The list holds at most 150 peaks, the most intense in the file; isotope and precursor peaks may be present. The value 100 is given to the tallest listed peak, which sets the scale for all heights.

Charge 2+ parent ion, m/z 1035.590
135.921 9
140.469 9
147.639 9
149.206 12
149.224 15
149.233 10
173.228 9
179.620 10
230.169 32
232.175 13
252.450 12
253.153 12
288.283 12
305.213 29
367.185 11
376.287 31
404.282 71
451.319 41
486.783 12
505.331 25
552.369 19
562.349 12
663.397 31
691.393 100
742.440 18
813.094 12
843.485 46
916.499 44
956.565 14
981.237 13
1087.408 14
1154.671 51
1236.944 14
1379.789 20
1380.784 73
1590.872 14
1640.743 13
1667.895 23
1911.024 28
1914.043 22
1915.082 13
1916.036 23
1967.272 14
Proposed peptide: [TMTpro]-VTGEPQPTITW[Trp->Kynurenin]TK[TMTpro] (confidence 90%)
Formula: C81[13C]14H154N18[15N]4O28; Source protein: Titin (Ttn, A2ASS6); Residues: 34664-34676; Species: Mus musculus; Residues whose order the peaks leave open: P5-Q6, P7-T8
Marked peaks:
y1	451.319
y2	552.369
y3	742.440
y4	843.485
y5	956.565
y7	1154.671
y9	1379.789
b1	404.282
b2	505.331
b3	562.349
b4	691.393
b6	916.499
a1	376.287
a4	663.397
whole tag	305.213

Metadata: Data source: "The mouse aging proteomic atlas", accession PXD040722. The sample is from Mus musculus. Sample details: strain: C57BL/6J; genotype: wild type; mixed in run: ages 6, 15, 24 and 30 months. Cleavage enzyme: trypsin. The mass spectrometer was Orbitrap Fusion Lumos.